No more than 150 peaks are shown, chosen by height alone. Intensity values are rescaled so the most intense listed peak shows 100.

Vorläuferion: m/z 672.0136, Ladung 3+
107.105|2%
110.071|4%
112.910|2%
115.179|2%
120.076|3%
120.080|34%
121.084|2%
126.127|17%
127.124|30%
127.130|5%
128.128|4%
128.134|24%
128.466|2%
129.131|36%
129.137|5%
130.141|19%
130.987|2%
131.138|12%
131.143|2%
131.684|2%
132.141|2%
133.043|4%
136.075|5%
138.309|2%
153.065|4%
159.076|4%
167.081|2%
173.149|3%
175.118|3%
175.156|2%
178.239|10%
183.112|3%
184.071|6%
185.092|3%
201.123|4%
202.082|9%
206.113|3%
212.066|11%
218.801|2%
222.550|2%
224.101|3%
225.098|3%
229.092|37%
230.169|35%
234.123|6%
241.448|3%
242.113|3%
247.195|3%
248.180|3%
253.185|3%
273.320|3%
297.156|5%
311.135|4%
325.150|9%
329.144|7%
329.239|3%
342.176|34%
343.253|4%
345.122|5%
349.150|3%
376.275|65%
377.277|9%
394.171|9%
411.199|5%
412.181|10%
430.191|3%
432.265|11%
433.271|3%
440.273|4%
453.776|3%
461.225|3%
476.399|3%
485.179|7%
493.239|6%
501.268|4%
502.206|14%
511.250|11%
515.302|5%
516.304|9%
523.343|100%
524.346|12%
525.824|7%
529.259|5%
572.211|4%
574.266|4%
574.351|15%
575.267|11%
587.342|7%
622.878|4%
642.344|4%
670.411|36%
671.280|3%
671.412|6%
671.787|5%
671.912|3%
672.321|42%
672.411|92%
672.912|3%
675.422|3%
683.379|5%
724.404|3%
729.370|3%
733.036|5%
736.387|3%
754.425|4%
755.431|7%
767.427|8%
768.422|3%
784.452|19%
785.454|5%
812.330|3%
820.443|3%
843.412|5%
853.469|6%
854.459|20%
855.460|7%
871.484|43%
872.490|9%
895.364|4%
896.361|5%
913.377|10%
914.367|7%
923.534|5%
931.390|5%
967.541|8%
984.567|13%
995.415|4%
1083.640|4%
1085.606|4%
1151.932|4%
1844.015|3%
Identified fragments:
mz,ion
120.080,F immonium
121.084,F immonium isotope
126.127,tag reporter
127.124,tag reporter
127.130,tag reporter
128.128,tag reporter
128.134,tag reporter
129.131,tag reporter
129.137,tag reporter
130.141,tag reporter
131.138,tag reporter
131.143,tag reporter
132.141,tag reporter isotope
133.043,C(cam) immonium
167.081,PS-H2O internal
183.112,TV-H2O internal
184.071,SN-H2O internal
185.092,PS internal
201.123,TV internal
202.082,SN internal
212.066,b2-NH3
224.101,PSG-H2O internal
229.092,b2
230.169,cleaved tag
242.113,PSG internal
325.150,b3-NH3
329.144,PSGS internal
342.176,b3
345.122,C[Carbamidomethyl]PS internal
349.150,SNF internal
376.275,y1
377.277,y1 isotope
430.191,PSGST internal
485.179,b4-NH3
502.206,b4
523.343,y2
524.346,y2 isotope
529.259,PSGSTV internal
670.411,y3
671.412,y3 isotope
767.427,y4-NH3
784.452,y4
785.454,y4 isotope
812.330,b8-H2O
853.469,y5-H2O
854.459,y5-NH3
855.460,y5-NH3 isotope
871.484,y5
872.490,y5 isotope
913.377,b9-H2O
914.367,b9-NH3
931.390,b9
967.541,y6-NH3
984.567,y6
1083.640,y7
Plausible peptides:
1. NNLC[Carbamidomethyl]PSGSTVISNFFK[TMT6plex], 99%
Modified residues: carbamidomethylation on C4 and a TMT 6/10/11-plex tag on K16
Cleavages seen: 10 of 15
Organism: Felis catus
Neutral mass: 2013.019 Da
Order taken from the database: P5-T9

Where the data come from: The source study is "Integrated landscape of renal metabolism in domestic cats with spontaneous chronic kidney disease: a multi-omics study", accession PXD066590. Sample organism: Felis catus. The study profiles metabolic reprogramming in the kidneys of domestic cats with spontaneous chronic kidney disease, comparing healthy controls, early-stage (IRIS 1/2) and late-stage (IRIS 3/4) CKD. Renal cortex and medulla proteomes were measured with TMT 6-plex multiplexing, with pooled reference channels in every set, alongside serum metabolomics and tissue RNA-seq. Experimental condition: material: kidney cortex. The digesting enzyme was trypsin. The spectra were recorded on Orbitrap Fusion Lumos.